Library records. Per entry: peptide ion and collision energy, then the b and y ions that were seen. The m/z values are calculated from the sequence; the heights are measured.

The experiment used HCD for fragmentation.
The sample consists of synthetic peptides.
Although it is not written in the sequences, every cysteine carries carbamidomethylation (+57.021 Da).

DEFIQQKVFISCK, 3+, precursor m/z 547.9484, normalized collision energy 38
147.113 | 30 (y(1)); 245.077 | 96 (b(2)); 307.143 | 49 (y(2)); 392.145 | 24 (b(3)); 394.175 | 100 (y(3)); 441.249 | 3 (y(7)++); 507.260 | 35 (y(4)); 625.850 | 5 (y(10)++); 654.328 | 68 (y(5)); 699.384 | 12 (y(11)++);
753.396 | 36 (y(6)); 881.491 | 22 (y(7)); 1009.550 | 18 (y(8)); 1137.609 | 9 (y(9))

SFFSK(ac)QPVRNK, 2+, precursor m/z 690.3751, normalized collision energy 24
147.113 | 8 (y(1)); 235.108 | 34 (b(2)); 261.156 | 12 (y(2)); 382.176 | 17 (b(3)); 417.257 | 28 (y(3)); 456.275 | 2 (y(7)++); 469.208 | 7 (b(4)); 499.791 | 30 (y(8)++); 516.325 | 1 (y(4)); 560.301 | 2 (b(9)++);
573.325 | 100 (y(9)++); 613.378 | 100 (y(5)); 617.322 | 2 (b(10)++); 639.314 | 13 (b(5)); 646.859 | 12 (y(10)++); 741.437 | 40 (y(6)); 767.372 | 21 (b(6)); 911.542 | 17 (y(7)); 963.493 | 8 (b(8)); 998.574 | 42 (y(8));
1119.595 | 14 (b(9)); 1145.643 | 22 (y(9)); 1233.637 | 7 (b(10))

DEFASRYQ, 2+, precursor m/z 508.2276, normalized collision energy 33
147.076 | 8 (y(1)); 245.077 | 74 (b(2)); 310.140 | 6 (y(2)); 386.193 | 7 (y(6)++); 392.145 | 10 (b(3)); 466.241 | 8 (y(3)); 553.273 | 66 (y(4)); 624.310 | 100 (y(5)); 706.315 | 5 (b(6)); 771.378 | 94 (y(6))

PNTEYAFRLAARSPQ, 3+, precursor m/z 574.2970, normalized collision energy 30
147.076 | 31 (y(1)); 212.103 | 31 (b(2)); 244.129 | 13 (y(2)); 313.151 | 7 (b(3)); 331.161 | 2 (y(3)); 442.193 | 3 (b(4)); 449.764 | 3 (y(8)++); 523.299 | 6 (y(9)++); 558.299 | 5 (y(5)); 558.817 | 16 (y(10)++);
582.296 | 1 (b(10)++); 629.337 | 4 (y(6)); 640.349 | 51 (y(11)++); 695.865 | 2 (b(12)++); 704.870 | 28 (y(12)++); 739.381 | 3 (b(13)++); 742.421 | 4 (y(7)); 755.394 | 94 (y(13)++); 812.416 | 100 (y(14)++)

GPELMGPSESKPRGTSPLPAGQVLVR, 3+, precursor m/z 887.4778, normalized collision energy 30
155.081 | 11 (b(2)); 175.119 | 6 (y(1)); 284.124 | 41 (b(3)); 397.208 | 17 (b(4)); 420.259 | 4 (y(8)++); 528.249 | 9 (b(5)); 557.266 | 4 (b(11)++); 585.270 | 4 (b(6)); 671.420 | 1 (y(6)); 742.457 | 2 (y(7));
774.454 | 11 (y(15)++); 806.393 | 2 (b(16)++); 838.502 | 3 (y(16)++); 839.510 | 14 (y(8)); 882.018 | 10 (y(17)++); 911.462 | 3 (b(18)++); 946.539 | 3 (y(18)++); 990.055 | 4 (y(19)++); 1038.582 | 47 (y(20)++); 1049.647 | 3 (y(10));
1067.092 | 100 (y(21)++); 1113.525 | 1 (b(11)); 1132.613 | 47 (y(22)++); 1189.155 | 11 (y(23)++); 1253.676 | 5 (y(24)++)

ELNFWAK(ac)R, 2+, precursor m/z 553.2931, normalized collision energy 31
175.119 | 15 (y(1)); 243.134 | 11 (b(2)); 301.674 | 2 (y(4)++); 345.224 | 15 (y(2)); 357.177 | 10 (b(3)); 375.208 | 4 (y(5)++); 416.262 | 76 (y(3)); 504.245 | 2 (b(4)); 602.341 | 100 (y(4)); 749.409 | 45 (y(5));
863.452 | 59 (y(6)); 976.536 | 1 (y(7))

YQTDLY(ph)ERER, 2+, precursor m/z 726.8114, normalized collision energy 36
175.119 | 48 (y(1)); 292.129 | 95 (b(2)); 304.162 | 22 (y(2)); 393.177 | 5 (b(3)); 416.671 | 10 (y(5)++); 460.263 | 19 (y(3)); 473.213 | 100 (y(6)++); 508.204 | 6 (b(4)); 530.727 | 12 (y(7)++); 581.250 | 39 (y(8)++);
589.305 | 12 (y(4)); 645.280 | 9 (y(9)++); 832.335 | 35 (y(5)); 945.419 | 48 (y(6)); 1060.446 | 38 (y(7)); 1161.494 | 89 (y(8))

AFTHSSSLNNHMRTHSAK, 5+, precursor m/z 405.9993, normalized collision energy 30
147.113 | 66 (y(1)); 218.150 | 33 (y(2)); 219.113 | 8 (b(2)); 305.182 | 32 (y(3)); 323.168 | 11 (y(8)+++); 361.182 | 7 (y(9)+++); 415.719 | 26 (y(7)++); 442.241 | 6 (y(4)); 465.902 | 7 (y(12)+++); 484.248 | 51 (y(8)++);
494.913 | 7 (y(13)+++); 541.270 | 31 (y(9)++); 543.289 | 8 (y(5)); 569.609 | 32 (y(15)+++); 598.291 | 100 (y(10)++); 654.833 | 40 (y(11)++); 698.349 | 62 (y(12)++); 741.865 | 24 (y(13)++); 785.381 | 25 (y(14)++); 830.430 | 19 (y(7))

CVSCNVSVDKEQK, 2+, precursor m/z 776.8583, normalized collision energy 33
147.113 | 18 (y(1)); 260.106 | 73 (b(2)); 275.171 | 22 (y(2)); 347.138 | 36 (b(3)); 404.214 | 18 (y(3)); 507.169 | 5 (b(4)); 532.309 | 40 (y(4)); 603.793 | 10 (y(10)++); 621.212 | 10 (b(5)); 647.309 | 71 (y(11)++);
696.843 | 11 (y(12)++); 720.280 | 18 (b(6)); 746.404 | 21 (y(6)); 833.436 | 95 (y(7)); 932.505 | 30 (y(8)); 1046.548 | 27 (y(9)); 1206.578 | 21 (y(10)); 1278.545 | 10 (b(11)); 1293.610 | 100 (y(11)); 1406.604 | 9 (b(12))

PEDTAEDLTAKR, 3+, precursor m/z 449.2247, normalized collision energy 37
175.119 | 56 (y(1)); 187.629 | 2 (y(3)++); 227.103 | 22 (b(2)); 238.153 | 10 (y(4)++); 294.695 | 5 (y(5)++); 303.214 | 16 (y(2)); 342.130 | 47 (b(3)); 352.208 | 2 (y(6)++); 374.251 | 47 (y(3)); 416.730 | 3 (y(7)++);
443.177 | 19 (b(4)); 452.248 | 3 (y(8)++); 475.299 | 100 (y(4)); 502.772 | 2 (y(9)++); 514.214 | 13 (b(5)); 588.383 | 36 (y(5)); 643.257 | 6 (b(6)); 703.410 | 35 (y(6)); 758.284 | 13 (b(7)); 832.452 | 21 (y(7));
903.489 | 13 (y(8)); 1004.537 | 3 (y(9))